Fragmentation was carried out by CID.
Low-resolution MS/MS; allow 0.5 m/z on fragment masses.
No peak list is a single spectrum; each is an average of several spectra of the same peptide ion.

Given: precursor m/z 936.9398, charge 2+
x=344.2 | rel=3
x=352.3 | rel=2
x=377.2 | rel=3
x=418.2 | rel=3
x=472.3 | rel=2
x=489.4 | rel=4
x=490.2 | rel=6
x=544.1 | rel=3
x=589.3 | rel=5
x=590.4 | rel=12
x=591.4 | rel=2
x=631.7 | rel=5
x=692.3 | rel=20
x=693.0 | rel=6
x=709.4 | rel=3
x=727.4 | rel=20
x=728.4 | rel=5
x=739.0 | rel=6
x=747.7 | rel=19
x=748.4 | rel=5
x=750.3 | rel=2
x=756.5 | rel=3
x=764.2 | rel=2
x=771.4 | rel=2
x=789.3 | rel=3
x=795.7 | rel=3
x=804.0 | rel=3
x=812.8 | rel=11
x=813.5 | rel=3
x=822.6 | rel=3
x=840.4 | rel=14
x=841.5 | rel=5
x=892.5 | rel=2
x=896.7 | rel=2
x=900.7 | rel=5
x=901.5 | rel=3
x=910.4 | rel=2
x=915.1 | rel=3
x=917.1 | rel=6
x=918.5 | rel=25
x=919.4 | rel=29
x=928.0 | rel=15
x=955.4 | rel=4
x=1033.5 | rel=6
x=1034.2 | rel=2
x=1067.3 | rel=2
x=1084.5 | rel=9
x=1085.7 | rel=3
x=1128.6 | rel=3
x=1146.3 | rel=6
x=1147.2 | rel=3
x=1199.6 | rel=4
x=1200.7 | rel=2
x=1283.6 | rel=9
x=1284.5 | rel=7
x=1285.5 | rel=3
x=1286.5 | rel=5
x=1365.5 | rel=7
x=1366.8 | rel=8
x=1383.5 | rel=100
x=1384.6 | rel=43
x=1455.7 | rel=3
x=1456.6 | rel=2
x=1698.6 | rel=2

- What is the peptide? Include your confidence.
  1) FTLQPSDEDIHTANER - 0.99

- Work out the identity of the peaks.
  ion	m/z
y3	418.2
y4	489.4
y5	590.4
y6	727.4
y7	840.4
y8	955.4
y9	1084.5
y10	1199.6
y11	1286.5
y12	1383.5
y12^2	692.3
y13^2	756.5
y14^2	812.8
b4	490.2
b7	789.3
b8	918.5
b9	1033.5
b11	1283.6
b13	1455.7
b15	1698.6
y6-H2O	709.4
y12-H2O	1365.5
b3-H2O	344.2
b7-H2O	771.4
b10-H2O	1128.6
b12-H2O or y12-NH3	1366.8
prec-H2O^2	928.0
y5+i	591.4
y6+i	728.4
y7+i	841.5
y9+i	1085.7
y10+i	1200.7
b11+i	1284.5
b13+i	1456.6

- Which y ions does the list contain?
  y3, y4, y5, y6, y7, y8, y9, y10, y11, y12, y13 and y14.